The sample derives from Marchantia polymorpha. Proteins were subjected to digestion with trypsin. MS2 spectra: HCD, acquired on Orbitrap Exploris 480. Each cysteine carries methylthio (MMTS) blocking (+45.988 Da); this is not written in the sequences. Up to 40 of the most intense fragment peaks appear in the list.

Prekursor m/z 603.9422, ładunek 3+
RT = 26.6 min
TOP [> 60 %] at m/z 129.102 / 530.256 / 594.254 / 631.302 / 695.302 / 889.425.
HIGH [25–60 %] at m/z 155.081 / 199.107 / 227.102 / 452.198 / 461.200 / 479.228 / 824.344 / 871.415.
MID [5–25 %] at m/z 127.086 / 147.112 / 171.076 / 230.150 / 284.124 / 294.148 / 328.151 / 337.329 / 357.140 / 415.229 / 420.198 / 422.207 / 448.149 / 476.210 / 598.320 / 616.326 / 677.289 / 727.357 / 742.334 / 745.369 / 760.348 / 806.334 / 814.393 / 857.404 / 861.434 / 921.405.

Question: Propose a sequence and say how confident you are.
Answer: KLGESTESGPETN(deam)GGAM(ox)K
Estimated probability: 99%

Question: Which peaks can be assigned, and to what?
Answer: y(7) = 695.30; y(7)-CH4SO = 631.30; b(9) = 889.43; y(6) = 594.25; y(1)-H2O = 129.10; y(6)-CH4SO = 530.26; PE internal = 227.10; y(5) = 479.23; y(9)++ = 461.20; b(9)-H2O = 871.42; y(9)-H2O++ = 452.20; PE-CO internal = 199.11; GP internal = 155.08; y(8) = 824.34; b(7) = 745.37; y(5)-CH4SO = 415.23; b(6) = 616.33; y(7)-H2O = 677.29; y(8)-H2O = 806.33; b(8)-H2O = 814.39; a(9) = 861.43; y(8)-CH4SO = 760.35; PET internal = 328.15; y(9)-CH4SO = 857.40; b(6)-H2O = 598.32; GP-CO internal = 127.09; y(9) = 921.41; y(2)-CH4SO = 230.15; b(7)-H2O = 727.36; y(4) = 422.21; GPE internal = 284.12; y(1) = 147.11; y(2) = 294.15

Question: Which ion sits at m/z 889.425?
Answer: The peak at m/z 889.425 comes from b(9), that is, the first 9 residues (KLGESTESG), charge 1+.

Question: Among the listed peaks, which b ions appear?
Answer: b6, b7 and b9.

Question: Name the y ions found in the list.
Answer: y1, y2, y4, y5, y6, y7, y8 and y9.